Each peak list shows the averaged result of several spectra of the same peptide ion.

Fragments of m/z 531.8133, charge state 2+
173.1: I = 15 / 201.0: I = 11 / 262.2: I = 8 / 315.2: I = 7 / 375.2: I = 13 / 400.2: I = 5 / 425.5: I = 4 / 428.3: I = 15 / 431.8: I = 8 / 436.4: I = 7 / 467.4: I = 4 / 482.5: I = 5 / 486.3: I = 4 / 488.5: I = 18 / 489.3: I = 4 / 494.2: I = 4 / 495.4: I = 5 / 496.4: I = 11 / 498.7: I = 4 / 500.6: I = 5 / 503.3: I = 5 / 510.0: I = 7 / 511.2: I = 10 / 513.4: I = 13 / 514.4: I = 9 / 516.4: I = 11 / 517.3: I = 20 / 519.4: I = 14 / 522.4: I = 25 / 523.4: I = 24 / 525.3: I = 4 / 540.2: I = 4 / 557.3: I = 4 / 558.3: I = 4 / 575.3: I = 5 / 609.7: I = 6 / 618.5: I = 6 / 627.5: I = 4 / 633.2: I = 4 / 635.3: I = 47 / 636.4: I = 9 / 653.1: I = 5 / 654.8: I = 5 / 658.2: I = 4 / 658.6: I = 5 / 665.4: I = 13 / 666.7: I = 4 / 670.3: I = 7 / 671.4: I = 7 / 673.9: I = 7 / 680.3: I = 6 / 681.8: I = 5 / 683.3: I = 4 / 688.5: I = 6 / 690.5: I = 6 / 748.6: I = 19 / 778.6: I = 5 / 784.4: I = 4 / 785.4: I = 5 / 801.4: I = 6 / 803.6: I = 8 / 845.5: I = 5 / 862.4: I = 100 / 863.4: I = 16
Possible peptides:
1) SLNLFIIDK (99%)
PTMs: none; Elemental formula: C50H83N11O14; Theoretical neutral mass: 1061.6121 Da; From protein: Post-transcriptional regulator mkt1 (mkt1, Q9UTN2); Protein positions: 5-13; Protein's organism: Schizosaccharomyces pombe
Matched peaks: 173.1: a2, 201.0: b2, 262.2: y2, 315.2: b3, 375.2: y3, 428.3: b4, 488.5: y4 or y8 2+, 557.3: b5-H2O, 575.3: b5, 635.3: y5, 636.4: y5 13C, 688.5: b6, 748.6: y6, 784.4: b7-NH3, 801.4: b7, 845.5: y7-NH3, 862.4: y7, 863.4: y7 13C

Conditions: The sample analysed here came from Schizosaccharomyces pombe. Peptide fragmentation: CID. Expect fragment mass errors of up to 0.5 m/z.